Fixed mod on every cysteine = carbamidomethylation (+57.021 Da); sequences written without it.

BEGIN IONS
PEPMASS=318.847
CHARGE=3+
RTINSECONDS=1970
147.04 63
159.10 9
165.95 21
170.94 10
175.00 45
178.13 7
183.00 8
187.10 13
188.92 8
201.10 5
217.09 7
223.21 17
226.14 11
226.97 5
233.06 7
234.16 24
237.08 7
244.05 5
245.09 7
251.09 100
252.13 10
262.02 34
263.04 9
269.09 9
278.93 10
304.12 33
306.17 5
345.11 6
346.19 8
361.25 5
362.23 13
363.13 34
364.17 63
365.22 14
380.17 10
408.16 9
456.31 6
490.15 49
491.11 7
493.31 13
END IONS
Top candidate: IHLEVTDK, probability 99%
Modified residues: none | Elemental formula: C42H71N11O14 | Intensity explained: 48% | Measured neutral mass: 953.519 Da | Order taken from the database: I1-H2
Fragment annotation: y1 (147.04), b2-H2O (233.06), y2-H2O (244.05), y2-NH3 (245.09), b2 (251.09), y2 (262.02), y3-H2O (345.11), y3 (363.13), b3 (364.17), b3 13C (365.22), b4 (493.31)

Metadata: The sample derives from Filifactor alocis. Conditions of this sample: material: cells; medium: fastidious anaerobe agar; time: 3 days; extract: tryptic digest (PreOmics iST). The proteins had been digested by trypsin. Instrument: Orbitrap Fusion (fragmentation by HCD). Low-resolution MS/MS; allow 0.5 m/z on fragment masses.